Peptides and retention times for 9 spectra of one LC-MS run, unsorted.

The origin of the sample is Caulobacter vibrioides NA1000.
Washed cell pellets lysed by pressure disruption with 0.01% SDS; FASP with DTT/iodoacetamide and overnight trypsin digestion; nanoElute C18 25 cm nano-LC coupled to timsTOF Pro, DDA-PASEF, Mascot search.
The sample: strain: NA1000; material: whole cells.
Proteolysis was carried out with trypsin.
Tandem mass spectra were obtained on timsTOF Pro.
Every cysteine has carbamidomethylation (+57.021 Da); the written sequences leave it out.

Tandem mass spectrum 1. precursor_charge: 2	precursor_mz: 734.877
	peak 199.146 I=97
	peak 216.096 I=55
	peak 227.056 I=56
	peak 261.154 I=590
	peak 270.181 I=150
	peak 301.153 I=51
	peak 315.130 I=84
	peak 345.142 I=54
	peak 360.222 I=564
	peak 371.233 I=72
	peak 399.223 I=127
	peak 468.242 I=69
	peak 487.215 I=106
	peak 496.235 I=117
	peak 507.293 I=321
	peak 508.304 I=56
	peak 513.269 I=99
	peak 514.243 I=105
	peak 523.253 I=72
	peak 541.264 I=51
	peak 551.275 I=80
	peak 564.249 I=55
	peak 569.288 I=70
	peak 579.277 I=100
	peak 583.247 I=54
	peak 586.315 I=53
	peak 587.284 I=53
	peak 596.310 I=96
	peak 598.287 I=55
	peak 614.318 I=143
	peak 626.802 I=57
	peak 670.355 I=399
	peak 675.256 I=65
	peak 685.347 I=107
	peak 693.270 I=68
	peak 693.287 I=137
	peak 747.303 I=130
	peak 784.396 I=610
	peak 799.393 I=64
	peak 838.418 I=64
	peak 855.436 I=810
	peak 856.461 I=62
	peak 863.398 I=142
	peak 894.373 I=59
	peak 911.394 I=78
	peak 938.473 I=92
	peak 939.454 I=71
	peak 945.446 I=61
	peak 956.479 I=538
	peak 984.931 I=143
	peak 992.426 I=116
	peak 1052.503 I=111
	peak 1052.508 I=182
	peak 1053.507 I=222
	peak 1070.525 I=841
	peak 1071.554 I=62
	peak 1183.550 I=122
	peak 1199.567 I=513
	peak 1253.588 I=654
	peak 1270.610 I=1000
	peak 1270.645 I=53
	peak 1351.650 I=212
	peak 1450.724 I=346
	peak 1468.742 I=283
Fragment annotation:
| m/z | ion |
|---|---|
| 261.154 | y3 |
| 360.222 | y4 |
| 507.293 | y5 |
| 670.355 | y6 |
| 784.396 | y7 |
| 855.436 | y8 |
| 956.479 | y9 |
| 1070.525 | y10 |
| 1199.567 | y11 |
| 1270.610 | y12 |
| 199.146 | b2 |
| 270.181 | b3 |
| 399.223 | b4 |
| 513.269 | b5 |
| 614.318 | b6 |
| 685.347 | b7 |
| 799.393 | b8 |
| 838.418 | y8-NH3 |
| 938.473 | y9-H2O |
| 939.454 | y9-NH3 |
| 1052.508 | y10-H2O |
| 1053.507 | y10-NH3 |
| 1253.588 | y12-NH3 |
| 626.802 | y12-H2O^2 |
| 1351.650 | y13-H2O |
| 496.235 | b5-NH3 |
| 596.310 | b6-H2O |
| 586.315 | a6 |
| 1468.742 | precursor |
| 216.096 | int(NT) |
| 315.130 | int(AEN) |
| 345.142 | int(ENT) |
Top candidate: VVAENTANYFVGGK
Confidence: very strong
Runners-up: n/a
Elution time: 31.1 minutes

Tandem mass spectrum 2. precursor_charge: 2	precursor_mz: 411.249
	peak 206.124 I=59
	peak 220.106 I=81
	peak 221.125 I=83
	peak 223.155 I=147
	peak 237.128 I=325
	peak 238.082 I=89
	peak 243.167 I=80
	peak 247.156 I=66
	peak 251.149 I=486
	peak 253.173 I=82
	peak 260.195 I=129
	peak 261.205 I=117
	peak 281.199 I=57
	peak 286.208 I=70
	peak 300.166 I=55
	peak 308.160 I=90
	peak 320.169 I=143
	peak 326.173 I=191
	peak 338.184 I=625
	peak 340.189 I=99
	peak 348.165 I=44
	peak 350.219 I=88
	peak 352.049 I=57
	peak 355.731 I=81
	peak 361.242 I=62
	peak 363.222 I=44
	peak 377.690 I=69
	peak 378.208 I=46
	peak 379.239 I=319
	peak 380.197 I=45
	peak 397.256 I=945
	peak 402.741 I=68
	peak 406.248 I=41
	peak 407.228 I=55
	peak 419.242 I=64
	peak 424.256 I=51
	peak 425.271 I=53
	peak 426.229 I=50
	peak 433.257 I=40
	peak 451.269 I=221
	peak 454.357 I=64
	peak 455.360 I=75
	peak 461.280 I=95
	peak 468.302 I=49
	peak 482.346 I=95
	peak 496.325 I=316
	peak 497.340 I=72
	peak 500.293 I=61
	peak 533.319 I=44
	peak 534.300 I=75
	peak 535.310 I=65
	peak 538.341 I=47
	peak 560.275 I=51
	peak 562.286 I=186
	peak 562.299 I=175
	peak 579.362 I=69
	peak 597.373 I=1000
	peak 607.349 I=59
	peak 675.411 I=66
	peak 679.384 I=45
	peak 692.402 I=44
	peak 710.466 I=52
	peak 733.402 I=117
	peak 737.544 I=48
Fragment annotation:
| m/z | ion |
|---|---|
| 260.195 | y2 |
| 397.256 | y3 |
| 496.325 | y4 |
| 597.373 | y5 |
| 355.731 | y6^2 |
| 326.173 | b3 |
| 562.299 | b5 |
| 579.362 | y5-H2O |
| 308.160 | b3-H2O |
| 407.228 | b4-H2O |
| 320.169 | int(TVH-H2O) |
| 338.184 | int(TVH) |
| 350.219 | int(VHL) |
| 451.269 | int(LTVH) |
Top candidate: [Gln->pyro-Glu]-QLTVHLK
Confidence: very strong
Runners-up: n/a
Elution time: 22.5 minutes

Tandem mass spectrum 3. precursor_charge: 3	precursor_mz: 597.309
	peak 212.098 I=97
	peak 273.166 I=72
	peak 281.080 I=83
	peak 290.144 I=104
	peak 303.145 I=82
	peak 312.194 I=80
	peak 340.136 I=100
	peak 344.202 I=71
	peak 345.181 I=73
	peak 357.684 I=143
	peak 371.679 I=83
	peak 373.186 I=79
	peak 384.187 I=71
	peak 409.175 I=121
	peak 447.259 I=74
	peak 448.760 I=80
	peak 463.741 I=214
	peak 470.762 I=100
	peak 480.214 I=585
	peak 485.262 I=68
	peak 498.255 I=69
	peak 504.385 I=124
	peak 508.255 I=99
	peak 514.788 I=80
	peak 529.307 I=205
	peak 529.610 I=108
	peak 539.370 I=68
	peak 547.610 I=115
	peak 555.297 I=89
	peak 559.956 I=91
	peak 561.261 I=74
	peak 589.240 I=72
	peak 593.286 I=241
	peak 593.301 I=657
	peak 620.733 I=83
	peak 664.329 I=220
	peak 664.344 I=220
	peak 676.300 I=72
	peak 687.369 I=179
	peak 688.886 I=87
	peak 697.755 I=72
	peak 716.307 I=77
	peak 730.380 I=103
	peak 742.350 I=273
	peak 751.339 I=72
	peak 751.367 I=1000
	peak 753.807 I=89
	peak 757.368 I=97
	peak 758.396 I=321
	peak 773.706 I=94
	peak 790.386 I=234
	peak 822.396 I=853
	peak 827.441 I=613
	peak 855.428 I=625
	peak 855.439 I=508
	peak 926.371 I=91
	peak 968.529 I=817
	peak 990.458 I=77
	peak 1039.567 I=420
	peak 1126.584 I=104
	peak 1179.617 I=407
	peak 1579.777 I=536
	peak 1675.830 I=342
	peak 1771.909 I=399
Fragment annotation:
| m/z | ion |
|---|---|
| 409.175 | y3 |
| 480.214 | y4 |
| 593.301 | y5 |
| 664.329 | y6 |
| 751.367 | y7 |
| 822.396 | y8 |
| 1579.777 | y15 |
| 790.386 | y15^2 |
| 855.439 | b8 |
| 968.529 | b9 |
| 1039.567 | b10 |
| 1126.584 | b11 |
| 687.369 | y7-CH4SO |
| 758.396 | y15-CH4SO^2 |
| 1179.617 | b12-H2O |
| 827.441 | a8 |
Top candidate: LPYTHSGVLASALAM[Oxidation]DK
Confidence: very strong
Runners-up: n/a
Elution time: 34.6 minutes

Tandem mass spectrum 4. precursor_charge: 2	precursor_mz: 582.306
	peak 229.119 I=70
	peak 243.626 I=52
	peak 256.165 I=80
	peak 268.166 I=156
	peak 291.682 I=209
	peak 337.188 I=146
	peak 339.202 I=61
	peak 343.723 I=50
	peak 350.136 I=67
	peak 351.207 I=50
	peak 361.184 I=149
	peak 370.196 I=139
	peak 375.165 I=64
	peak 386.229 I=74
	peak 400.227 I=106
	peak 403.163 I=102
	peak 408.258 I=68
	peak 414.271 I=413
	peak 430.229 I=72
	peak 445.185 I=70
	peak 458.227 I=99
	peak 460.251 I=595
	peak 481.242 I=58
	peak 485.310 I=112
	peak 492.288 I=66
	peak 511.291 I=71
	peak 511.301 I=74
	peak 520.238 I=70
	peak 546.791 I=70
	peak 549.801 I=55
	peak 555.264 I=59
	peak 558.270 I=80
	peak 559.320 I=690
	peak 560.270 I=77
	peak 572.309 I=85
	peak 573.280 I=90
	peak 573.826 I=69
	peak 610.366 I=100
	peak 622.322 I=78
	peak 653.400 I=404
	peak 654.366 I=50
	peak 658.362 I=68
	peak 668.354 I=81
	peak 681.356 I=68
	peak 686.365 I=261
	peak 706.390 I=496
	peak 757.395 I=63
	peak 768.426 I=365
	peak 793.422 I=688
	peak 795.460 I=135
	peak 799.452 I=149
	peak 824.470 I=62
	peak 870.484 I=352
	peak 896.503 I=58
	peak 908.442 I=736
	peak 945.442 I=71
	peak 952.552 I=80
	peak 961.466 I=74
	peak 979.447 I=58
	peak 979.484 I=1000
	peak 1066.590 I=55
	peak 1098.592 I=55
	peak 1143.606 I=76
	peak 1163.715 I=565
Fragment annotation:
| m/z | ion |
|---|---|
| 361.184 | y3 |
| 460.251 | y4 |
| 559.320 | y5 |
| 706.390 | y6 |
| 793.422 | y7 |
| 908.442 | y8 |
| 979.484 | y9 |
| 546.791 | y10^2 |
| 256.165 | b3 |
| 458.227 | b5 |
| 961.466 | y9-H2O |
| 481.242 | y9-H2O^2 |
| 430.229 | a5 |
| 350.136 | int(DSF) |
Top candidate: ALADSFVVADR
Confidence: very strong
Runners-up: n/a
Elution time: 34.5 minutes

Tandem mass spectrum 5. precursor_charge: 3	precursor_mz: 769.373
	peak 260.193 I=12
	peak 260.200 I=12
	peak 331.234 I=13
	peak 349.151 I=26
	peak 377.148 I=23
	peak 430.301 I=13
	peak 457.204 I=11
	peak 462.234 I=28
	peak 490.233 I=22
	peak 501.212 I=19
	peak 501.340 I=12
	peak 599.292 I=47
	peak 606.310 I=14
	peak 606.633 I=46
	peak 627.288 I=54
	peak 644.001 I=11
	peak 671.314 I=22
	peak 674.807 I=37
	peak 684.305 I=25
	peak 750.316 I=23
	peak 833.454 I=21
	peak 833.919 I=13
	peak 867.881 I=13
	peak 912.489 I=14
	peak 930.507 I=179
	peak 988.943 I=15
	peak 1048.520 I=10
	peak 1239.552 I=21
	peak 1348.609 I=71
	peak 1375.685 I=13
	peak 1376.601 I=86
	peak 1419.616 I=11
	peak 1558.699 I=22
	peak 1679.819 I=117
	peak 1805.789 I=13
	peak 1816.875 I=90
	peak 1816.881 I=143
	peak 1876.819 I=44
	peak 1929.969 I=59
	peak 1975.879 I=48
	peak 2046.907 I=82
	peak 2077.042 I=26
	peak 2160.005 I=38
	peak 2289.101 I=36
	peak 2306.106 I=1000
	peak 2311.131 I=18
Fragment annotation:
| m/z | ion |
|---|---|
| 260.200 | y2 |
| 331.234 | y3 |
| 430.301 | y4 |
| 501.340 | y5 |
| 833.454 | y8 |
| 930.507 | y9 |
| 606.310 | y12^2 |
| 1679.819 | y16 |
| 1816.881 | y17 |
| 1929.969 | y18 |
| 2077.042 | y19 |
| 377.148 | b4 |
| 490.233 | b5 |
| 627.288 | b6 |
| 684.305 | b7 |
| 1239.552 | b12 |
| 1376.601 | b13 |
| 867.881 | b16^2 |
| 1805.789 | b17 |
| 1876.819 | b18 |
| 1975.879 | b19 |
| 2046.907 | b20 |
| 2160.005 | b21 |
| 912.489 | y9-H2O |
| 349.151 | a4 |
| 462.234 | a5 |
| 599.292 | a6 |
| 1348.609 | a13 |
| 2306.106 | precursor |
| 501.212 | int(PTCAA) |
Top candidate: GGDFIHGFTYSGHPTCAAVALK
Confidence: very strong
Runners-up: n/a
Elution time: 35.8 minutes

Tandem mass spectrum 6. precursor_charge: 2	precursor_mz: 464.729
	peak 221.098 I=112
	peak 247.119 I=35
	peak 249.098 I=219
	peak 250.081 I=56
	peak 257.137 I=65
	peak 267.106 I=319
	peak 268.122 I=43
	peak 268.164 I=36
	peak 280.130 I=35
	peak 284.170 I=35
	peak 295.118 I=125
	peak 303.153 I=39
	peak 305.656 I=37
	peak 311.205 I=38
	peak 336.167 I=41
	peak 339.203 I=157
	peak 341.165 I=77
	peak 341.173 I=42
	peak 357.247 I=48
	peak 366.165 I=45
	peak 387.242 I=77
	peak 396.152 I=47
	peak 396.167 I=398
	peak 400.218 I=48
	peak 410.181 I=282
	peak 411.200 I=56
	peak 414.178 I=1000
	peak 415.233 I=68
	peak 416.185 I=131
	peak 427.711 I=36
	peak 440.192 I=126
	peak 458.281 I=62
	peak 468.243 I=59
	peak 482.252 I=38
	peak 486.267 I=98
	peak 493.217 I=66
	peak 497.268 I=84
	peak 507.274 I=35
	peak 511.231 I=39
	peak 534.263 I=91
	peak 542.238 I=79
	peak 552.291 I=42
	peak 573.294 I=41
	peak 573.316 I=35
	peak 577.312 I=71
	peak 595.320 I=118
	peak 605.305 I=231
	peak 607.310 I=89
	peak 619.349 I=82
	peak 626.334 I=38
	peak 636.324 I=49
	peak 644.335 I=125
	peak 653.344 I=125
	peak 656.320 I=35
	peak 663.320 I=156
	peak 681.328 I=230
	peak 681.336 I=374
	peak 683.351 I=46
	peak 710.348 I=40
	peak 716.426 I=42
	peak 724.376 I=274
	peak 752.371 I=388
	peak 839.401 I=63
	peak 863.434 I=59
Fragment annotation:
| m/z | ion |
|---|---|
| 267.106 | b2 |
| 414.178 | b3 |
| 511.231 | b4 |
| 681.336 | b6 |
| 341.173 | b6^2 |
| 752.371 | b7 |
| 839.401 | b8 |
| 400.218 | y5-H2O |
| 497.268 | y6-H2O |
| 644.335 | y7-H2O |
| 249.098 | b2-H2O |
| 396.167 | b3-H2O |
| 493.217 | b4-H2O |
| 663.320 | b6-H2O |
| 411.200 | b8-H2O^2 |
| 653.344 | a6 |
| 724.376 | a7 |
| 268.164 | int(PLG) |
| 339.203 | int(PLGA) |
| 415.233 | int(FPLG) |
Top candidate: EHFPLGASA
Confidence: very strong
Runners-up: n/a
Elution time: 29.3 minutes

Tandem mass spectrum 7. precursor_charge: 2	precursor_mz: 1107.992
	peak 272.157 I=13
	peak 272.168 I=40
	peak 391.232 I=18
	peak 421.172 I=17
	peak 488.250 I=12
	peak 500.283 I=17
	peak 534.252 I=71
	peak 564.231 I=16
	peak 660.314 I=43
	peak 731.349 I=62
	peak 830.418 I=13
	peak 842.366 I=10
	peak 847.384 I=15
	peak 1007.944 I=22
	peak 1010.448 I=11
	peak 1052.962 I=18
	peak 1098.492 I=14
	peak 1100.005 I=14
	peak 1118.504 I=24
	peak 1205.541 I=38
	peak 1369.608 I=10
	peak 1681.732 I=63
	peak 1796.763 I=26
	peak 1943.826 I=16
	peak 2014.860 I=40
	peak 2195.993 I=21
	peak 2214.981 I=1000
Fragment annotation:
| m/z | ion |
|---|---|
| 272.168 | y2 |
| 500.283 | y4 |
| 660.314 | y5 |
| 731.349 | y6 |
| 830.418 | y7 |
| 1118.504 | y9 |
| 1205.541 | y10 |
| 1681.732 | y14 |
| 1796.763 | y15 |
| 2014.860 | y17 |
| 1007.944 | y17^2 |
| 272.157 | b3 |
| 534.252 | b5 |
| 847.384 | b8 |
| 1010.448 | b9 |
| 1943.826 | b17 |
| 2214.981 | precursor |
| 421.172 | int(SAFD) |
| 564.231 | int(PTDYS) |
Top candidate: ISAFDPTDYSCQVACEVPR
Confidence: very strong
Runners-up: n/a
Elution time: 38.1 minutes

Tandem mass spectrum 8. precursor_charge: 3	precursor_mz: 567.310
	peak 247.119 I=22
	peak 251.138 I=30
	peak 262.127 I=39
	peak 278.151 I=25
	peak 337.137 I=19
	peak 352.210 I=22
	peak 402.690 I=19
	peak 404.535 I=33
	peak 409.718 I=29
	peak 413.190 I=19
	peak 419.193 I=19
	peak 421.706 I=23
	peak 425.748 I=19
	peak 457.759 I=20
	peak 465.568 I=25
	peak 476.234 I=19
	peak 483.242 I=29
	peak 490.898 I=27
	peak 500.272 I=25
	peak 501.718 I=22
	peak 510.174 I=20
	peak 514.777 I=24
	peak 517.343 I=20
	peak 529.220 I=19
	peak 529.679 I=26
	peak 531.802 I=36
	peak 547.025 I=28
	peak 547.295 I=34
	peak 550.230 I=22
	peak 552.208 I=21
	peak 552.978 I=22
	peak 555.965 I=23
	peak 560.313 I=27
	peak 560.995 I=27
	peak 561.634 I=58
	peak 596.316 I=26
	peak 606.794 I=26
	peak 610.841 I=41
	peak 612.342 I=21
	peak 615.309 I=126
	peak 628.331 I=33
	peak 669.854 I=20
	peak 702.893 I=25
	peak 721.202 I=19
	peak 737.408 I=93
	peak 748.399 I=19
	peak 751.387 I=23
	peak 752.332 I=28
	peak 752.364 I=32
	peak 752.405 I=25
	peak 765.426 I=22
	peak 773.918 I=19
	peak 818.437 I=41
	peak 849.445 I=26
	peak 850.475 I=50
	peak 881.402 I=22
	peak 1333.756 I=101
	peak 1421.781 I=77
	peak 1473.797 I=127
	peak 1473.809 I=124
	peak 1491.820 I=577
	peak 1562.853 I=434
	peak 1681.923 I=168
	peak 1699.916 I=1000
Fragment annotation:
| m/z | ion |
|---|---|
| 483.242 | y4 |
| 596.316 | y5 |
| 752.405 | y7 |
| 531.802 | y10^2 |
| 560.313 | y11^2 |
| 610.841 | y12^2 |
| 1333.756 | y13 |
| 1491.820 | y15 |
| 1562.853 | y16 |
| 1473.809 | y15-H2O |
| 737.408 | y15-H2O^2 |
| 262.127 | b3-H2O |
| 561.634 | precursor-NH3^3 |
| 1699.916 | precursor |
Top candidate: HAASLTGGRPGVLHGNR
Confidence: very strong
Runners-up: n/a
Elution time: 19.3 minutes

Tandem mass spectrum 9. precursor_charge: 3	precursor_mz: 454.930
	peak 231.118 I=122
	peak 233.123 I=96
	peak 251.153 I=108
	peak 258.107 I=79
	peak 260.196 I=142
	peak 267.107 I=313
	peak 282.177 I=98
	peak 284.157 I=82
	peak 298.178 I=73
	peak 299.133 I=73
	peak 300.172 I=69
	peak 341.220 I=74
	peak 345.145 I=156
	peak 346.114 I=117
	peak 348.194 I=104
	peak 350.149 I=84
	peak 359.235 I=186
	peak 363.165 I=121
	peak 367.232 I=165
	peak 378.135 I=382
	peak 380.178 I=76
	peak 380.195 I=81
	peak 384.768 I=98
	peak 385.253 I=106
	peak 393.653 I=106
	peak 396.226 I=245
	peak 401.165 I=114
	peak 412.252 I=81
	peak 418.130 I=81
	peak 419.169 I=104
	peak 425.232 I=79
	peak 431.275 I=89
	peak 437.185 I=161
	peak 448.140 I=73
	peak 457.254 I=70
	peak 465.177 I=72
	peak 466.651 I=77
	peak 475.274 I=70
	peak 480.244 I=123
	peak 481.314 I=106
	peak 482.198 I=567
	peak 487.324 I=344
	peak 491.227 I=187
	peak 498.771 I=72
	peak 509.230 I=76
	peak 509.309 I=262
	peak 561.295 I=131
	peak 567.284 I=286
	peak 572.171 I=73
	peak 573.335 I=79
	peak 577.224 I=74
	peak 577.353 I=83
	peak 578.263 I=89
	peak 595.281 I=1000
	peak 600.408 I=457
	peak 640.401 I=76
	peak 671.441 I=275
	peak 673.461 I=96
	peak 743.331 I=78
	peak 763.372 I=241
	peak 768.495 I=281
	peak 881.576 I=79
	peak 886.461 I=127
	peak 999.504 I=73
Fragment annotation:
| m/z | ion |
|---|---|
| 260.196 | y2 |
| 487.324 | y4 |
| 600.408 | y5 |
| 671.441 | y6 |
| 768.495 | y7 |
| 881.576 | y8 |
| 482.198 | b4 |
| 595.281 | b5 |
| 763.372 | b7 |
| 465.177 | b4-NH3 |
| 567.284 | a5 |
| 341.220 | int(LNL) |
| 380.195 | int(EHL) |
| 396.226 | int(PALN) |
| 412.252 | int(ALNL) |
| 509.309 | int(PALNL) |
Top candidate: SQEHLPALNLLK
Confidence: very strong
Runners-up: n/a
Elution time: 37.1 minutes